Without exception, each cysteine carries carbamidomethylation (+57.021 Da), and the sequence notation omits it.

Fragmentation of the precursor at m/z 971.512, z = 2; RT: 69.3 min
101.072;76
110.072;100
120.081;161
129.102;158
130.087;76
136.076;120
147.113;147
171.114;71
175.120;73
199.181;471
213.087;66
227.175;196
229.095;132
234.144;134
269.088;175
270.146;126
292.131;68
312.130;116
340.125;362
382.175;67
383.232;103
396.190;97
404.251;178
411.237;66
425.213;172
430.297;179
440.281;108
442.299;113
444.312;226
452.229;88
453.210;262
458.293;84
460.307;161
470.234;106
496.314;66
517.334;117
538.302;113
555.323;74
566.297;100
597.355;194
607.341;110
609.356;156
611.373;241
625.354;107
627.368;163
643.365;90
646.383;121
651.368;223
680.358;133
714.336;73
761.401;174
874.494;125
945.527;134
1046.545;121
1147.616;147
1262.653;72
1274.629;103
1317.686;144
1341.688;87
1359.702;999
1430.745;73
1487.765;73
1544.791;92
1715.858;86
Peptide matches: {"IIGNGGAPDTTALDELGLSK": "near certain, 99%"}
Explained intensity: 43%; Cleavages seen: 15 of 19; Precursor neutral mass: 1941.009 Da; Order not shown by the fragments: G3-N4, G17-L18
Fragment assignments: {"y1+ +K": 147.113, "y2+ +S": 234.144, "y4+ +GL": 404.251, "y5+ +L": 517.334, "y6+ +E": 646.383, "y7+ +D": 761.401, "y8+ +L": 874.494, "y9+ +A": 945.527, "y11+ +TT": 1147.616, "y12+ +D": 1262.653, "y13+ +P": 1359.702, "y13++": 680.358, "y14+ +A": 1430.745, "y15+ +G": 1487.765, "y16+ +G": 1544.791, "y18+ +GN": 1715.858, "b2+ +II": 227.175, "y1-H2O+": 129.102, "y1-NH3+": 130.087, "y13-H2O+": 1341.688, "b7-NH3+": 566.297, "a2+": 199.181, "int(GNG)": 229.095}

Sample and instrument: The biological source of the sample is Homo sapiens. Fragmentation | HCD.